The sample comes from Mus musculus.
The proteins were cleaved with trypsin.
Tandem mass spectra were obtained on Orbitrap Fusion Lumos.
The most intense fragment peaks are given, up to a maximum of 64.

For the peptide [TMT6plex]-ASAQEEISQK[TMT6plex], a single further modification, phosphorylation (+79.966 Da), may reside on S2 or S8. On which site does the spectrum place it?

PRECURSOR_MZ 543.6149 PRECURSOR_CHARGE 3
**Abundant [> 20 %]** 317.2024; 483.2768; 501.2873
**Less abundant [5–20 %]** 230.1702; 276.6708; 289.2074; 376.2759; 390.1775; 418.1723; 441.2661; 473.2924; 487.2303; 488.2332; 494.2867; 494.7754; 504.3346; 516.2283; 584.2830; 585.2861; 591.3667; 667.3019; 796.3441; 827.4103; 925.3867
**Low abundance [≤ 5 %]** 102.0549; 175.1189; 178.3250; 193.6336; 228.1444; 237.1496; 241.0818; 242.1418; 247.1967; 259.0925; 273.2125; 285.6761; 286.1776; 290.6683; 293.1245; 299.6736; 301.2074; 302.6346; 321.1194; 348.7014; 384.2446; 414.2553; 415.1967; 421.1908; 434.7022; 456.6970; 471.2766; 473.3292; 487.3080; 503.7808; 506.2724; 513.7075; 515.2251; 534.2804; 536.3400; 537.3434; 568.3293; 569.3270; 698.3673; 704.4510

What is seen for y3 at 591.3667, b5 at 796.3441 and b6 at 925.3867 fits S2 and does not fit S8. The answer is S2, corresponding to [TMT6plex]-AS[Phospho]AQEEISQK[TMT6plex].

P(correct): 99%
What each peak is: 102.05 E immonium, 230.17 intact tag, 273.21 a1, 301.21 b1, 376.28 y1, 441.27 b3-H3PO4, 487.31 y2-NH3, 504.33 y2, 569.33 b4-H3PO4, 591.37 y3, 667.30 b4, 698.37 b5-H3PO4, 704.45 y4, 796.34 b5, 827.41 b6-H3PO4, 925.39 b6